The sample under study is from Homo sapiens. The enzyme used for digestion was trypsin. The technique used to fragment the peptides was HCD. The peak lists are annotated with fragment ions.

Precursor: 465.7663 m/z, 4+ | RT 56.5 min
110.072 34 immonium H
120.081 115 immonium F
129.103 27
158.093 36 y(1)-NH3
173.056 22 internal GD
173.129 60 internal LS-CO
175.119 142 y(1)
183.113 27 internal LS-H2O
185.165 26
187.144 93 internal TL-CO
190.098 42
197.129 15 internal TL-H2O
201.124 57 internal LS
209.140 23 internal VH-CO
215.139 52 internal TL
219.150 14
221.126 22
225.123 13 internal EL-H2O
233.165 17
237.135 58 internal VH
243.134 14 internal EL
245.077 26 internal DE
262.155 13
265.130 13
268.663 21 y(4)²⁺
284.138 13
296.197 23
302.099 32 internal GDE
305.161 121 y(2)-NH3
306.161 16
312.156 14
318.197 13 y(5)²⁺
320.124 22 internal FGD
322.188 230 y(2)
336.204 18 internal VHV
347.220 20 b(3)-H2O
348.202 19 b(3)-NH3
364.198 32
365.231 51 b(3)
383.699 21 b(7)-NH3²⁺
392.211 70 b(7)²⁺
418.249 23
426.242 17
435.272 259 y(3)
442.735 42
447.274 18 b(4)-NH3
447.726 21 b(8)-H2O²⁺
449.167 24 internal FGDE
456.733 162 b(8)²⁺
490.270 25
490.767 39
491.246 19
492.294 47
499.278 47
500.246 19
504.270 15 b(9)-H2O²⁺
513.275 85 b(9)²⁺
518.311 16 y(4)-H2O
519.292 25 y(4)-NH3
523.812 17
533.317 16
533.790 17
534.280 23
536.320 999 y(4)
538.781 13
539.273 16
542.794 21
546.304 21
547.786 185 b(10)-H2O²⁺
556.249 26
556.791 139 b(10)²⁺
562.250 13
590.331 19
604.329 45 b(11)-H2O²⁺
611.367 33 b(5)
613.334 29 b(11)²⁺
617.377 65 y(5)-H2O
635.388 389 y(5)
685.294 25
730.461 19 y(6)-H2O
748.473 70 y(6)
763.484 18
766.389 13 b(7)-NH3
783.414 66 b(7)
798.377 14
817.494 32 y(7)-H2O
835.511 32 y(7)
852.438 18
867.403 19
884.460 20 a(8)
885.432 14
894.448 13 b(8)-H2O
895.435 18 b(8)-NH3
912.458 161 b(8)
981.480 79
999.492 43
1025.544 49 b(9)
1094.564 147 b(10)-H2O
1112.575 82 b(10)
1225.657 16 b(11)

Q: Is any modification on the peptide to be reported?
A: No.

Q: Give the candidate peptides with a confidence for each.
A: KVHVFGDELSLVTLFR (confident, 99%)

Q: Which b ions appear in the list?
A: b3, b5, b7, b8, b9, b10 and b11.

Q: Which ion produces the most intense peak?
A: What appears at m/z 536.320 is y(4), namely the last 4 residues (TLFR), charge 1+.